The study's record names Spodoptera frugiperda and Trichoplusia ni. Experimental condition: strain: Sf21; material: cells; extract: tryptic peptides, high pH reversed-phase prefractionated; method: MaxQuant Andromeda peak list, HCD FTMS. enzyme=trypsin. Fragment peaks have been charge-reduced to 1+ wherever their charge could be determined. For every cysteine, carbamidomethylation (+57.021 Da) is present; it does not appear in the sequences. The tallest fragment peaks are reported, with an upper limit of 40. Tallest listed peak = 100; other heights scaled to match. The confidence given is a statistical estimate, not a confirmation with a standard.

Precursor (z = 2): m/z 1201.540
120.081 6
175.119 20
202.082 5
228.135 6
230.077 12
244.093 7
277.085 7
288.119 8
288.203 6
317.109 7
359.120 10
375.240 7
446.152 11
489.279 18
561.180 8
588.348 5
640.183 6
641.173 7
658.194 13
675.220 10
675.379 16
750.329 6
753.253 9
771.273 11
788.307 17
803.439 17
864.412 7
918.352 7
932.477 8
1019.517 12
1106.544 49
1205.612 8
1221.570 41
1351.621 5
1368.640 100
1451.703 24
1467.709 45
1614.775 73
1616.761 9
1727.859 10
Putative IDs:
- DNSDENIFVFDSSEQSVNSLR: 99%
Formula: C100H152N28O41
Theoretical neutral mass: 2401.0670 Da
Share of listed intensity explained: 85%
Bonds covered: 17 of 20
Order taken from the database: D1-N2, D4-E5, N18-S19
Peak assignments:
  120.081 imm(F)
  175.119 y1
  202.082 a2
  228.135 NI internal
  230.077 b2
  244.093 EN internal
  288.203 y2
  317.109 b3
  359.120 DEN internal
  446.152 NSDE internal
  489.279 y4
  561.180 b5
  588.348 y5
  658.194 b6-NH3
  675.220 b6
  675.379 y6
  771.273 b7-NH3
  788.307 b7
  803.439 y7
  918.352 b8-NH3
  932.477 y8
  1019.517 y9
  1106.544 y10
  1221.570 y11
  1351.621 y12-NH3
  1368.640 y12
  1467.709 y13
  1614.775 y14
  1727.859 y15